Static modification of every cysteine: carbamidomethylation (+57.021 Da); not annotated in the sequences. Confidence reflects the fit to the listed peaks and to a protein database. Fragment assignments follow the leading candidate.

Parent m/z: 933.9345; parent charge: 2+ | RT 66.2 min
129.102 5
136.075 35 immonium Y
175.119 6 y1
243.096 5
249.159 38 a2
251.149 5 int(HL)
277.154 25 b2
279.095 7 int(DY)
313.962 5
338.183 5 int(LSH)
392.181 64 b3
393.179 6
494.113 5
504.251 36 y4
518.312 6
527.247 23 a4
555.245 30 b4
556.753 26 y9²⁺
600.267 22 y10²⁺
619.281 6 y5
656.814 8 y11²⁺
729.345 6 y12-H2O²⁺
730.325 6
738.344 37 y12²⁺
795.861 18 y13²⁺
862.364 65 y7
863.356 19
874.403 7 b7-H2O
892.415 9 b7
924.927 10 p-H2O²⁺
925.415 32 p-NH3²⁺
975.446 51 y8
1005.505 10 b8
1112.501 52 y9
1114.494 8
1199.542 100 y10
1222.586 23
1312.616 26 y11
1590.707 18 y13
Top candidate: YIDYLSHLNEDNNTR
Estimated confidence: 99%
Monoisotopic mass: 1865.8544 Da | Species: Homo sapiens

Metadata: The analysed material came from Homo sapiens. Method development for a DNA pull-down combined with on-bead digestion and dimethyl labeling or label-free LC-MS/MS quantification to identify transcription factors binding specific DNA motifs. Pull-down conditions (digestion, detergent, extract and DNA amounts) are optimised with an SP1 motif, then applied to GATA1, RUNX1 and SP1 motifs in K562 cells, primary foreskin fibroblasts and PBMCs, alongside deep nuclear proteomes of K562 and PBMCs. Recorded for this sample: strain: K562; treatment: none (nuclear proteome); extract: nuclear extract, FASP digest; method: label-free, SAX fractionation; fraction: SAX pH 4. Tandem mass spectra were obtained by HCD.